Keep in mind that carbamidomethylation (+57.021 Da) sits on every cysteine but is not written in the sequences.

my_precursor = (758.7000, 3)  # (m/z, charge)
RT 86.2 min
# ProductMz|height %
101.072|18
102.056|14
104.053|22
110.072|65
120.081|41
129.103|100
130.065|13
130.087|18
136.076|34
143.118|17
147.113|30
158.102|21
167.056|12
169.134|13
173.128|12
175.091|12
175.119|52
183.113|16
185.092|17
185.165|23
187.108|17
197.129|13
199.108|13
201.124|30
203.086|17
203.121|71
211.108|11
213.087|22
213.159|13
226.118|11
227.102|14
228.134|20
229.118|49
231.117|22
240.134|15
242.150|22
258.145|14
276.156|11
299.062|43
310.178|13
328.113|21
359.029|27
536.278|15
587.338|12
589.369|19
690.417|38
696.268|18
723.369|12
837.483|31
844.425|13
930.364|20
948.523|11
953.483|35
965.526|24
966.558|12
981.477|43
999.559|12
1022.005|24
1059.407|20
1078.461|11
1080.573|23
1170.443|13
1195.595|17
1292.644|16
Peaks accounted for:
imm Q	101.072
imm M	104.053
imm H	110.072
imm F	120.081
y1	175.119
a2	203.121
b2	231.117
int PDD	328.113
b5	587.338
y5	589.369
y6	690.417
y7	837.483
b7	844.425
y8-NH3	948.523
a8	953.483
b8	981.477
y17(2+)	1022.005
y9	1080.573
y10	1195.595
y11	1292.644
Assignment: MVLSRPCHPDDQFTTSILR via the M+1 peak
Estimated probability: 0.90
PTMs: only the fixed ones; Chemical formula: C97H157N29O30S2; Theoretical neutral mass: 2272.1093 Da; Cleavages seen: 10 of 18; Residues the ladder does not order: M1-V2, L3-R5, P6-C7, D11-Q12, T15-L18

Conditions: Species of origin: Homo sapiens. The sample: material: peripheral blood mononuclear cells; treatment: inflammatory stimulation; extract: nuclear proteins; method: Q Exactive LC-MS/MS. Digestion protease: trypsin. Fragmentation mode: HCD.